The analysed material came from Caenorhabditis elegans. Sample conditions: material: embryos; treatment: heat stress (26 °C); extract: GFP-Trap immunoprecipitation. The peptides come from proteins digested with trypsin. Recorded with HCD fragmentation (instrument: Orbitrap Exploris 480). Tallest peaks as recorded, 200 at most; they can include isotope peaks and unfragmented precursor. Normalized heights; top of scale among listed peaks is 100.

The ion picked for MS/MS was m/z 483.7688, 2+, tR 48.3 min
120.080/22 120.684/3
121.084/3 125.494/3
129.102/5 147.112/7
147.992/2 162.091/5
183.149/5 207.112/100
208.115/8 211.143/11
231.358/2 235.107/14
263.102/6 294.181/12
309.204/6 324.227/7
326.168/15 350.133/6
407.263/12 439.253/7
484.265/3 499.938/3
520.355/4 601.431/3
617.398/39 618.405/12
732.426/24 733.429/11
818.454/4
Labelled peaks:
ion	m/z
a2	207.112
y5	617.398
y6	732.426
imm(F)	120.080
internal DPI	326.168
b2	235.107
y2	294.181
y3	407.263
y5 13C	618.405
internal PI	211.143
y6 13C	733.429
a2 13C	208.115
y1	147.112
internal DPII	439.253
internal PII	324.227
b3	350.133
y5^2	309.204
internal FD	263.102
y1-H2O	129.102
internal PI-CO	183.149
imm(F) 13C	121.084
Putative peptide: SFDPIIFK
Probability: 99%
Modified residues: none; Formula: C48H71N9O12; Precursor mass error: +0.9 ppm; Intensity explained: 91%; Bond coverage: 5 of 7; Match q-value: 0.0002; From protein: E3 ubiquitin-protein ligase etc-1 (etc-1, O17736); Residues: 777-784; Protein's organism: Caenorhabditis elegans; Neutral mass: 965.523 Da; Residues whose order the peaks leave open: S1-F2, P4-I5